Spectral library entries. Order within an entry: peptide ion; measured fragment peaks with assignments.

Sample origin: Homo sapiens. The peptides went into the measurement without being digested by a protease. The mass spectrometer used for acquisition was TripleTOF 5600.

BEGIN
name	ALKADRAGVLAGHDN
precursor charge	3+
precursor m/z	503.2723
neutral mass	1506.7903
mz	rel_int [%]	label
110.072	11.7	immonium H
129.102	10.4
157.135	8.6	a2
185.127	2.3	b2
195.087	2.7
231.061	1.8	y2-NH3
248.088	2.9	y2
253.086	1.8
253.095	2.0
310.116	2.3	internal-GHD
381.157	1.9
385.150	3.1	y3
407.129	1.7
442.174	2.7	y4
513.199	2.0
513.209	1.8	y5
542.304	1.9
570.301	2.1
589.783	1.6	y12-NH3 2+
626.294	2.1	y6
653.844	1.9	y13-NH3 2+
683.392	1.7
698.381	1.9
754.421	2.4
783.444	2.2	b8
783.462	2.1
811.410	1.7
811.440	7.4
811.478	3.5
811.491	2.8
854.524	2.2	a9
882.498	2.3
882.523	3.2	b9
911.530	1.7
939.525	3.5
939.537	4.7
939.556	5.6
1002.510	9.5
1004.873	1.9
1004.958	3.1
1004.988	2.5
1005.037	4.0
1048.622	2.2	b11-H2O
1063.547	4.4
1115.583	2.3
1177.581	2.1	y12-H2O
1191.604	2.0
1191.628	3.6
1195.585	11.0	y12
1195.600	8.9
1229.623	3.1
1229.643	4.3
1232.720	2.1
1305.670	2.6	y13-H2O
1306.649	6.2	y13-NH3
1323.648	17.2
1323.732	5.5
1375.746	4.3	b14
1393.756	3.2
1489.809	4.1
1490.773	5.7
1507.802	100.0	prec
1670.834	1.6
1908.824	2.8
END
How sure: firm

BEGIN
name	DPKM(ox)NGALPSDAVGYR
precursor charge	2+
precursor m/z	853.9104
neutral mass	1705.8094
mz	rel_int [%]	label
129.102	19.2
175.118	4.4	y1
185.092	4.1	a2
213.088	4.5	b2
226.152	19.0
300.122	7.1	internal-PSD
306.142	3.5
309.194	3.9
323.166	5.6
341.180	8.7	b3
371.155	6.1	internal-PSDA
395.204	8.7	y3
470.210	3.6	b4-H2O
470.225	4.2	internal-PSDAV
494.274	3.9	y4
551.299	3.6
565.308	52.4	y5
566.319	5.0
664.382	6.5
664.397	3.7
680.339	3.8	y6
728.356	7.3
728.381	8.8
747.884	6.5	y14 2+
767.371	6.5	y7
779.409	4.6	b8-CH4SO
843.406	5.5	b8
843.432	4.9
845.426	4.5
847.384	3.8
864.422	100.0	y8
865.442	6.5
865.457	5.4
977.476	15.4
977.511	29.5	y9
1048.531	10.9
1048.547	8.1	y10
1048.568	7.1
1105.561	23.7	y11
1105.582	25.6
1105.628	4.5
1202.583	4.3	y12-NH3
1202.608	5.4
1219.613	39.3	y12
1219.641	19.7
1220.569	4.4
1285.637	6.3
1302.641	36.5	y13-CH4SO
1302.670	30.5
1366.618	8.7
1366.649	20.0	y13
1366.682	10.0
1412.710	3.6
1430.721	11.0
1494.740	8.5	y14
1510.800	3.9
1527.791	36.4	y15-CH4SO
1574.749	4.7	y15-NH3
1574.785	6.0
1591.785	98.1	y15
1642.824	8.7
1688.790	4.4
1706.823	77.0	prec
1706.950	3.8
END
How sure: firm